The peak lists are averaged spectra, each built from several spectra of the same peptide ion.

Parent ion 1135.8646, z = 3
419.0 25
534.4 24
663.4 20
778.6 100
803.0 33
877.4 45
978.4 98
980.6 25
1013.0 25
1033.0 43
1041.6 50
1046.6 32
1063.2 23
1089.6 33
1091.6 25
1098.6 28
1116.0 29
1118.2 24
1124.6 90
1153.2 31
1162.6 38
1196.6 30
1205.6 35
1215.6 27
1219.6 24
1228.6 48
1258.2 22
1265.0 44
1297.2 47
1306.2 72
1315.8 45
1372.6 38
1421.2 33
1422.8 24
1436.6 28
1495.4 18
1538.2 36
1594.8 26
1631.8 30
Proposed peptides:
  TTQSFYELIELGIHGLC[Carbamidomethyl]QSSYTVDEDSNAK [90%]
Mods: carbamidomethylation on C17 | Molecular formula: C147H225N37O54S | Theoretical neutral mass: 3404.5718 Da | Residues whose order the peaks leave open: T1-F5, Y6-Q18, S20-Y21, S27-N28, A29-K30
Peak assignments:
ion	m/z
y4	419.0
y5	534.4
y6	663.4
y7	778.6
y8	877.4
y9	978.4
y11	1228.6
y12	1315.8
y25(2+)	1421.2
b19(2+)	1089.6
b22(2+)	1265.0
b24(2+)	1372.6
b25(2+)	1436.6
b28(2+)	1594.8
b21-H2O(2+)	1205.6
y27(2+) or b27(2+)	1538.2

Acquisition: The analysed material came from Danio rerio. Spectra were acquired by CID fragmentation. Low-resolution MS/MS; allow 0.5 m/z on fragment masses.